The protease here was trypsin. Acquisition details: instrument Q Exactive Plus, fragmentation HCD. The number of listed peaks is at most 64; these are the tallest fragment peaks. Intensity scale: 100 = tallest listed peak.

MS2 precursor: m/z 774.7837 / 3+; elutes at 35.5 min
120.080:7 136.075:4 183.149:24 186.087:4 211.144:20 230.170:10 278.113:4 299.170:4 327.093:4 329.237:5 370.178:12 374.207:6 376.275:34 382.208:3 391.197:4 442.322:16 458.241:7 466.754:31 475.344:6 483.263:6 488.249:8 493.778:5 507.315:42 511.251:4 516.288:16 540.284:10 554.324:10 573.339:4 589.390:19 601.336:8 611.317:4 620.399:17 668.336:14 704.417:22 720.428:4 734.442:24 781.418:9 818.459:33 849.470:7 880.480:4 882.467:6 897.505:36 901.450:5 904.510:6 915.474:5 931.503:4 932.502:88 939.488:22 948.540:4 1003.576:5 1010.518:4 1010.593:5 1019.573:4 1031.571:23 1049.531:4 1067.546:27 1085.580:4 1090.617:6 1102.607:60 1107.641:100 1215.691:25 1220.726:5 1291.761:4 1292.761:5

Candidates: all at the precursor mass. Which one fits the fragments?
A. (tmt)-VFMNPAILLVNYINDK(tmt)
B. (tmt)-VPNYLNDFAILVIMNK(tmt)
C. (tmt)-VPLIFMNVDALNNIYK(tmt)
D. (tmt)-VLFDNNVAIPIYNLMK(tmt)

Option: D; peptide: (tmt)-VLFDNNVAIPIYNLMK(tmt). Matches among the b and y ions: 3 for A, 3 for B, 2 for C and 19 for D.

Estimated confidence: probable, 90%
Identified fragments:
m/z 376.275: y1
m/z 507.315: y2
m/z 620.399: y3
m/z 734.442: y4
m/z 897.505: y5
m/z 1010.593: y6
m/z 1107.641: y7
m/z 554.324: y7++
m/z 1220.726: y8
m/z 1291.761: y9
m/z 329.237: b1
m/z 442.322: b2
m/z 589.390: b3
m/z 704.417: b4
m/z 818.459: b5
m/z 932.502: b6
m/z 1031.571: b7
m/z 1102.607: b8
m/z 1215.691: b9
m/z 880.480: y5-NH3
m/z 1090.617: y7-NH3
m/z 915.474: b6-NH3
m/z 1085.580: b8-NH3
m/z 904.510: a6
m/z 1003.576: a7
m/z 183.149: internal-IP-CO
m/z 211.144: internal-IP
m/z 278.113: internal-YN
m/z 374.207: internal-PIY
m/z 391.197: internal-IYN
m/z 488.249: internal-PIYN
m/z 601.336: internal-PIYNL
m/z 120.080: Imm-F
m/z 136.075: Imm-Y
m/z 230.170: cleaved tag
m/z 1292.761: y9 iso1